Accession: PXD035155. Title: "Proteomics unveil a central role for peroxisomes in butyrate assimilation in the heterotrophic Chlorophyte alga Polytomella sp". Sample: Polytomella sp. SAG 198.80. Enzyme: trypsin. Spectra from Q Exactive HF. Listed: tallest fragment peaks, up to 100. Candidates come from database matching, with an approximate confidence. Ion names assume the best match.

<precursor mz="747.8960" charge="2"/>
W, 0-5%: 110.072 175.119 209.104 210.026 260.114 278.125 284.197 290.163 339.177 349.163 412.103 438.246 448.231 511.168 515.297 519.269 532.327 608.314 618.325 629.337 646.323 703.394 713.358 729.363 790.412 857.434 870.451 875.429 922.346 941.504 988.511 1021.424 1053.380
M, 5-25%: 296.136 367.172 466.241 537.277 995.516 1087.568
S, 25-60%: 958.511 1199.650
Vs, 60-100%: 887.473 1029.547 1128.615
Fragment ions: {"immonium H": 110.072, "y1": 175.119, "internal-HA": 209.104, "b3-18": 278.125, "b3": 296.136, "a4": 339.177, "b4-18": 349.163, "b4": 367.172, "a5": 438.246, "b5-18": 448.231, "b5": 466.241, "y4-17": 515.297, "b6-18": 519.269, "y4": 532.327, "b6": 537.277, "b7": 608.314, "y5-17": 629.337, "y6": 703.394, "y8-17": 870.451, "y8": 887.473, "y9": 958.511, "y10": 1029.547, "y11": 1128.615, "y12": 1199.650}
Likeliest peptide: ASHAVAAPSGNPFLR
P(correct): 99%
Lower-ranked matches: none close
Theoretical neutral mass: 1493.7739 Da; Backbone bonds with an ion: 8 of 14; Residues the ladder does not order: A1-H3, P8-S9, G10-N11, P12-L14